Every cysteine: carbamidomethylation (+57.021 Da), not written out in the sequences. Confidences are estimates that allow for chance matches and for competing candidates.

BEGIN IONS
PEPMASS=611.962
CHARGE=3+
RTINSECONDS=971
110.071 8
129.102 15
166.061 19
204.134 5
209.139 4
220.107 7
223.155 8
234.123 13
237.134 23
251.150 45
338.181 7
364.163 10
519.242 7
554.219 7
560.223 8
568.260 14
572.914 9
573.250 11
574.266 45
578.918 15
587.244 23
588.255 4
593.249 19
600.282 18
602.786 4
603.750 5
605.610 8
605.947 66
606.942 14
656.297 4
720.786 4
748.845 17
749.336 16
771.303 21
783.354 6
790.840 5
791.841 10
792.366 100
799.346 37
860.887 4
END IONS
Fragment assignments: [(204.134, "y2"), (364.163, "y3"), (656.297, "y10^2"), (748.845, "y12^2"), (792.366, "y13^2"), (860.887, "y14^2"), (574.266, "y14^3"), (251.150, "b2"), (338.181, "b3"), (129.102, "y1-H2O"), (783.354, "y13-H2O^2"), (223.155, "a2"), (605.947, "precursor-H2O^3"), (110.071, "imm. H")]
Proposed peptides:
1. LHSGKRPYECLECGK [90%]
Chemical formula: C77H124N24O24S2
Calculated monoisotopic mass: 1832.8662 Da

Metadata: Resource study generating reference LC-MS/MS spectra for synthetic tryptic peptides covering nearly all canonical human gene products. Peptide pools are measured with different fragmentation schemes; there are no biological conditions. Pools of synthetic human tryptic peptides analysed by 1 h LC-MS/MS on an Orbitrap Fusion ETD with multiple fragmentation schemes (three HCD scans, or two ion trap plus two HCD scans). Conditions of this sample: run type: standard. The fragmentation method was HCD. Source: synthetic peptides.